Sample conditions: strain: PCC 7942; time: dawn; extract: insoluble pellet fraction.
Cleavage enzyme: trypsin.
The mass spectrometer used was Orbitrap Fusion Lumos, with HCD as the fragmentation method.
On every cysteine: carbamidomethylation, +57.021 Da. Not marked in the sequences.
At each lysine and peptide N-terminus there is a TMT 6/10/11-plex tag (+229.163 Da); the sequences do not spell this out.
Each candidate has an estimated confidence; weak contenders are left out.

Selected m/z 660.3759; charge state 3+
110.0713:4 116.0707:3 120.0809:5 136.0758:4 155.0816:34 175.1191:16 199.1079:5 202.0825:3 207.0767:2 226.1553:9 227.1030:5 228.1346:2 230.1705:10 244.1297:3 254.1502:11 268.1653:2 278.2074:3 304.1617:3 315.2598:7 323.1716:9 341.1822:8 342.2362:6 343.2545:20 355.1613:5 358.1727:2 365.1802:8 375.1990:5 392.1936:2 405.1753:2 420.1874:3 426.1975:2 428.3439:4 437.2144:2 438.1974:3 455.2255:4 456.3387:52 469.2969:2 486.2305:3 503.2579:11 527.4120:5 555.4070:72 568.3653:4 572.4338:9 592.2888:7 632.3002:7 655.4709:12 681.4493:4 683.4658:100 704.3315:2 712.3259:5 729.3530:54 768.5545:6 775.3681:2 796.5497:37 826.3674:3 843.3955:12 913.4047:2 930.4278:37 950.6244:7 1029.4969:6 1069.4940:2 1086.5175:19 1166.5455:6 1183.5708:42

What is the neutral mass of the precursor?
Neutral mass: 1978.106 Da; formula: (m/z − 1.00728) × 3.

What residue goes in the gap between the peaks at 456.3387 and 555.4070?
The gap equals 99.0683 and corresponds to valine (V), which has a residue mass of 99.0684.

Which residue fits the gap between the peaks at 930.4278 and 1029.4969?
That is a gap of 99.0691, so it matches valine (V) (residue mass 99.0684).

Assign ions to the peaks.
* 683.47 = b4
* 555.41 = b3
* 729.35 = y6
* 456.34 = b2
* 1183.57 = y11
* 930.43 = y8
* 796.55 = b5
* 155.08 = internal-PG
* 343.25 = b1
* 1086.52 = y10
* 175.12 = y1
* 843.40 = y7
* 655.47 = a4
* 503.26 = y4
* 254.15 = internal-PGV
* 230.17 = whole tag
* 341.18 = internal-PGVS
* 365.18 = y6^2
* 632.30 = y5
* 592.29 = y11^2
* 950.62 = b7
* 315.26 = a1
* 1166.55 = y11-NH3
* 768.55 = a5
* 1029.50 = y9
* 355.16 = internal-PEQ
* 199.11 = internal-PE-CO
* 227.10 = internal-PE
* 375.20 = y3
* 712.33 = y6-NH3
* 527.41 = a3
* 455.23 = internal-PGVSN
* 428.34 = a2
* 202.08 = internal-SN
* 826.37 = y7-NH3
* 486.23 = y4-NH3
* 304.16 = y2
* 244.13 = internal-GVS
* 426.20 = internal-PEQA
* 268.17 = internal-LPG
* 913.40 = y8-NH3
* 1069.49 = y10-NH3
* 228.13 = internal-VQ
* 358.17 = y3-NH3

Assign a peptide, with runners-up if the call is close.
- ILVQLPGVSNPEQAER: 0.99

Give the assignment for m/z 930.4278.
At m/z 930.4278: y8, corresponding to the last 8 residues (SNPEQAER), charge 1+.

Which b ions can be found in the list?
b1, b2, b3, b4, b5 and b7.

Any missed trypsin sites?
Zero.